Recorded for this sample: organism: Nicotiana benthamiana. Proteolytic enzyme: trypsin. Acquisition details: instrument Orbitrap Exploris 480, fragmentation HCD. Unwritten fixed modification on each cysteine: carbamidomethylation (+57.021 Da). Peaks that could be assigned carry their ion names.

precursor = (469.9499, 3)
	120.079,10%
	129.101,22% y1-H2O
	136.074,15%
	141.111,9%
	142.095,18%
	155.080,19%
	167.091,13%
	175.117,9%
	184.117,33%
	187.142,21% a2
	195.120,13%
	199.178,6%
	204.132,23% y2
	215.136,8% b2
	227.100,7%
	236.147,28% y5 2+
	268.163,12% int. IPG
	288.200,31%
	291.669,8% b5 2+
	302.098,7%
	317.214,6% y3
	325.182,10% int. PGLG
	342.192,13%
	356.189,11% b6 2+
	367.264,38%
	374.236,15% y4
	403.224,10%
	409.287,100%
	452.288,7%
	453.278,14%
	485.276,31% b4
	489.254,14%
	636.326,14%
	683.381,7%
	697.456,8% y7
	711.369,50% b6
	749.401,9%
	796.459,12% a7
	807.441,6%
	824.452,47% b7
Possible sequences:
  TLRNPELIPGLGK, probability 99%
Chemical formula: C63H110N18O18
Monoisotopic mass: 1406.8245 Da
Mass error: +2.4 ppm
Intensity explained: 42%
Cleavages seen: 9 of 12
Precursor neutral mass: 1406.828 Da
Residues whose order the peaks leave open: T1-L2, R3-N4, G12-K13